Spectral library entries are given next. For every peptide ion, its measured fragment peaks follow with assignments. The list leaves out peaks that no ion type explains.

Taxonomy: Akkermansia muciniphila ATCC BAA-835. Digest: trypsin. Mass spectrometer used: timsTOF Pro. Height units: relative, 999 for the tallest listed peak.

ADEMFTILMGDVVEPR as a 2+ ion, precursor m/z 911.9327
• 272.170 : 140 y2
• 316.115 : 165 b3
• 401.214 : 178 y3
• 566.227 : 62 a5
• 594.220 : 100 b5
• 677.255 : 93 b6-H2O
• 695.269 : 183 b6
• 714.378 : 160 y6
• 754.390 : 49 y13 2+
• 771.399 : 832 y7
• 790.341 : 347 b7-H2O
• 808.351 : 186 b7
• 818.905 : 72 y14 2+
• 902.439 : 999 y8
• 921.435 : 227 b8
• 1015.521 : 474 y9
• 1052.473 : 97 b9
• 1128.619 : 82 y10
• 1229.656 : 120 y11
• 1822.868 : 379 precursor
Est. probability: 99%

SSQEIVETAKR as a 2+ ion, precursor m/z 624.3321
• 303.133 : 21 b3
• 404.177 : 17 a4
• 414.162 : 17 b4-H2O
• 415.147 : 14 b4-NH3
• 432.172 : 137 b4
• 475.296 : 54 y4
• 517.262 : 20 a5
• 527.243 : 19 b5-H2O
• 528.230 : 12 b5-NH3
• 537.297 : 46 y9 2+
• 545.255 : 55 b5
• 572.304 : 15 y10-NH3 2+
• 604.338 : 230 y5
• 615.319 : 49 precursor-H2O 2+
• 644.322 : 18 b6
• 686.375 : 13 y6-NH3
• 703.406 : 305 y6
• 816.490 : 158 y7
• 927.521 : 19 y8-H2O
• 945.535 : 81 y8
• 1055.572 : 105 y9-H2O
• 1073.591 : 90 y9
• 1160.625 : 53 y10
• 1247.656 : 999 precursor
Est. probability: 99%

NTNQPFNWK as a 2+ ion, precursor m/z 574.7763
• 313.116 : 24 b3-NH3
• 330.138 : 100 b3
• 333.191 : 112 y2
• 344.155 : 25 int TNQ
• 410.211 : 22 y6 2+
• 430.202 : 44 a4
• 430.211 : 31 y3-NH3
• 441.170 : 53 b4-NH3
• 447.232 : 134 y3
• 458.198 : 141 b4
• 565.771 : 90 precursor-H2O 2+
• 594.300 : 68 y4
• 674.330 : 62 y5-NH3
• 691.353 : 999 y5
• 802.388 : 195 y6-NH3
• 816.362 : 28 b7
• 819.409 : 140 y6
• 916.426 : 81 y7-NH3
• 933.456 : 217 y7
Est. probability: 99%